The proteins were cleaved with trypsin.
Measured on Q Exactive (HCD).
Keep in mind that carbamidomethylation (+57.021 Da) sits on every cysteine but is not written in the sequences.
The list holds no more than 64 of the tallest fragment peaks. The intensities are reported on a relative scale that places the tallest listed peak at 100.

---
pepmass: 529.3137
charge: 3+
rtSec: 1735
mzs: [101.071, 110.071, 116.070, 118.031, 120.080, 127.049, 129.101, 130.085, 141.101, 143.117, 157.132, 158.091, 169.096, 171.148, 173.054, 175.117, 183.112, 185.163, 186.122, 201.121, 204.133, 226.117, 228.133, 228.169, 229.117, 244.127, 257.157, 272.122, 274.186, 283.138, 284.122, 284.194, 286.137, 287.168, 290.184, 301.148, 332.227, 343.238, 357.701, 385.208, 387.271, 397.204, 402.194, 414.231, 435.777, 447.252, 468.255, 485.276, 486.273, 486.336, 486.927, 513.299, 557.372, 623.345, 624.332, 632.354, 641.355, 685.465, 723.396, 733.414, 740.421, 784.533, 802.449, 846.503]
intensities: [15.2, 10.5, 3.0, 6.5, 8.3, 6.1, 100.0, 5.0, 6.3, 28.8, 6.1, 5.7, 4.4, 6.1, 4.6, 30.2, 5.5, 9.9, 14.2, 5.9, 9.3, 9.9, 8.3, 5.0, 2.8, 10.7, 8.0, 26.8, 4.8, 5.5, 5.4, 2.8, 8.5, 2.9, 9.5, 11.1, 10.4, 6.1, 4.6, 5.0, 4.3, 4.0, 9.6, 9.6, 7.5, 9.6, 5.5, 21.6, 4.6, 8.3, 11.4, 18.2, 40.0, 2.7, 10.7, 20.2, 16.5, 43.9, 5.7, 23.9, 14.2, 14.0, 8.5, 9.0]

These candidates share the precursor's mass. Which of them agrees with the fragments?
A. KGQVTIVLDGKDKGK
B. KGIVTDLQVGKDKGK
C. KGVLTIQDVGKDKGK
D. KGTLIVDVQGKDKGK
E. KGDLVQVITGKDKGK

Result: E, KGDLVQVITGKDKGK.

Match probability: 99%
Peaks accounted for: {"101.071": "Imm-Q", "129.101": "y1-18", "130.085": "y1-17", "169.096": "b2-17", "186.122": "b2", "204.133": "y2", "257.157": "b5^2", "283.138": "b3-18", "284.122": "b3-17", "286.137": "internal GDL", "287.168": "internal TGK", "301.148": "b3", "332.227": "y3", "385.208": "internal GDLV", "397.204": "b4-17", "402.194": "internal TGKD", "414.231": "b4", "447.252": "y4", "513.299": "b5", "623.345": "b6-18", "624.332": "b6-17", "641.355": "b6", "723.396": "b7-17", "733.414": "y7", "740.421": "b7", "846.503": "y8"}